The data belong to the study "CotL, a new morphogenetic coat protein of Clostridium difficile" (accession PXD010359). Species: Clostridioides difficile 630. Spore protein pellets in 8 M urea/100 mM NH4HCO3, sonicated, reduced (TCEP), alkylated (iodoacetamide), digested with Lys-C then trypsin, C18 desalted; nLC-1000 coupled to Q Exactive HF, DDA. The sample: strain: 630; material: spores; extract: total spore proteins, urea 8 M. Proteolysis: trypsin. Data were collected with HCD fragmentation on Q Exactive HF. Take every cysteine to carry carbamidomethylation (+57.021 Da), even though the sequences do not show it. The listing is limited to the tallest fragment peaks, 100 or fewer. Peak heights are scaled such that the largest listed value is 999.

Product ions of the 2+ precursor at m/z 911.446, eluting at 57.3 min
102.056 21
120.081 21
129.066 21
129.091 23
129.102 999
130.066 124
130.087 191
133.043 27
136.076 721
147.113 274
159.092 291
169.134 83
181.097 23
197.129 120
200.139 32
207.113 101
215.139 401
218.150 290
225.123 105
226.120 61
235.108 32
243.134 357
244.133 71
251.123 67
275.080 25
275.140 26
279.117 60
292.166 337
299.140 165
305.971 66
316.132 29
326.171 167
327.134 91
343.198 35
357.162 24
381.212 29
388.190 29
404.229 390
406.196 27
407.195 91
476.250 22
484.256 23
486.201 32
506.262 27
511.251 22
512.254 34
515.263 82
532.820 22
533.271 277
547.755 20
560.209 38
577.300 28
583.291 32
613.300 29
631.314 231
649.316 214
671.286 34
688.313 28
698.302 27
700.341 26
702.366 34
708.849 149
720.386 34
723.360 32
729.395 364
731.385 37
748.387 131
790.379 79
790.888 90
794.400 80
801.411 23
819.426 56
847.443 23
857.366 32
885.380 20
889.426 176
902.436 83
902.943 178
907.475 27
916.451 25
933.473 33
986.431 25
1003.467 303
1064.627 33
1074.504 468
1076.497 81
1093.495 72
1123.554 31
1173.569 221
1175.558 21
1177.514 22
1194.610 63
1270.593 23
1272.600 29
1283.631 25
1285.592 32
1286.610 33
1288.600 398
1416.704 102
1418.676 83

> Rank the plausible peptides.
ELYKDVANCPVEWAK
Confidence in the match: 99%

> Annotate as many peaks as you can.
{"a1": 102.056, "y1-H2O": 129.102, "y1-NH3": 130.087, "Imm-C(cam)": 133.043, "Imm-Y": 136.076, "y1": 147.113, "Imm-W": 159.092, "PV-CO internal": 169.134, "PV internal": 197.129, "y2-H2O": 200.139, "a2": 215.139, "y2": 218.150, "b2-H2O": 225.123, "b2": 243.134, "NC internal": 275.080, "YK internal": 292.166, "EW internal": 316.132, "PVE internal": 326.171, "KDV internal": 343.198, "b3-H2O": 388.190, "y3": 404.229, "b3": 406.196, "YKD internal": 407.195, "CPVE internal": 486.201, "YKDV internal": 506.262, "PVEW internal": 512.254, "y4-H2O": 515.263, "y4": 533.271, "PVEWA internal": 583.291, "b5-H2O": 631.314, "b5": 649.316, "y12-NH3 2+": 700.341, "y12 2+": 708.849, "y6": 729.395, "b6": 748.387, "y13 2+": 790.379, "b7-H2O": 801.411, "b7": 819.426, "y7": 889.426, "prec-H2O 2+": 902.436, "prec-NH3 2+": 902.943, "b8-NH3": 916.451, "b8": 933.473, "y8-NH3": 986.431, "y8": 1003.467, "y9": 1074.504, "b9": 1093.495, "y10": 1173.569, "y11-H2O": 1270.593, "b11-NH3": 1272.600, "y11": 1288.600, "y12": 1416.704, "b12": 1418.676}

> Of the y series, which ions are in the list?
y1, y2, y3, y4, y6, y7, y8, y9, y10, y11, y12 and y13.